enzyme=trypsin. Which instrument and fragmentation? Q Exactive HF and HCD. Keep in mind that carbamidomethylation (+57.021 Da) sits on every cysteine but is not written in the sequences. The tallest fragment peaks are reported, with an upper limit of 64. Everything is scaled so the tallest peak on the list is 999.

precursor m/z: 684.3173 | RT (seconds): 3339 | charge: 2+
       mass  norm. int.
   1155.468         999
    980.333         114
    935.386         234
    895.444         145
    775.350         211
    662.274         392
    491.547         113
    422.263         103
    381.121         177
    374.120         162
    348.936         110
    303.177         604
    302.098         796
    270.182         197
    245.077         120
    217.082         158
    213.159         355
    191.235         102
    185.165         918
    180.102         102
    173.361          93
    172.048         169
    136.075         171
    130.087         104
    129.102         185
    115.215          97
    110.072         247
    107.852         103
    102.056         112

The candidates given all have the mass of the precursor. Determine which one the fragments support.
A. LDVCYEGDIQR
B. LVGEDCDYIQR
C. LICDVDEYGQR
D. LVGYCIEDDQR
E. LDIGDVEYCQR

It's D: LVGYCIEDDQR.

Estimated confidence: 0.99
Peak identities:
Imm-E 102.06
Imm-Y 136.08
a2 185.17
b2 213.16
int. ED-28 217.08
int. ED 245.08
b3 270.18
y2 303.18
int. GYC 381.12
y5 662.27
y6 775.35
y7 935.39
y9 1155.47